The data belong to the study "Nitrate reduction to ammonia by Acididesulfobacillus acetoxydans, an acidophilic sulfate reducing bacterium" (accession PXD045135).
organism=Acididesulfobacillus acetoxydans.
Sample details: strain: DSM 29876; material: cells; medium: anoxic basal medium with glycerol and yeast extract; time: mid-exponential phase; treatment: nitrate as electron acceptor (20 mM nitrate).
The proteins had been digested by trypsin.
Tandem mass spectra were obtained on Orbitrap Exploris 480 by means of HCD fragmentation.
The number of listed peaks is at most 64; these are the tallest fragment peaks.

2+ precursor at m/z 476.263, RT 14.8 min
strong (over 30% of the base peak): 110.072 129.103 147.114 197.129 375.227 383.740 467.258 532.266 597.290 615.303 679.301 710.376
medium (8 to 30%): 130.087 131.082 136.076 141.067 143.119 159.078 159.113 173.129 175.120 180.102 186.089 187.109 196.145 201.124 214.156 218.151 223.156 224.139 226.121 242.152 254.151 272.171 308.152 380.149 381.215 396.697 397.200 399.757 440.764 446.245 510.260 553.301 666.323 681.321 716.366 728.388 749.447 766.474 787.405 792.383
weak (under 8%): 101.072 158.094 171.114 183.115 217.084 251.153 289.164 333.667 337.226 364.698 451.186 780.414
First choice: QLISEYAK [0.99]
Intensity explained: 40%
Cleavages seen: 6 of 7
Species: Acididesulfobacillus acetoxydans
Observed mass: 950.511 Da
Residues the ladder does not order: Q1-L2
Identified fragments: 147.114 (y1 +K) | 218.151 (y2 +A) | 381.215 (y3 +Y) | 510.260 (y4 +E) | 597.290 (y5 +S) | 710.376 (y6 +I) | 242.152 (b2 +QL) | 129.103 (y1-H2O) | 130.087 (y1-NH3) | 201.124 (y2-NH3) | 224.139 (b2-H2O) | 337.226 (b3-H2O) | 553.301 (b5-H2O) | 716.366 (b6-H2O) | 787.405 (b7-H2O) | 101.072 (a1) | 214.156 (a2) | 467.258 (precursor-H2O 2+) | 380.149 (SEY internal) | 451.186 (SEYA internal) | 136.076 (immonium Y)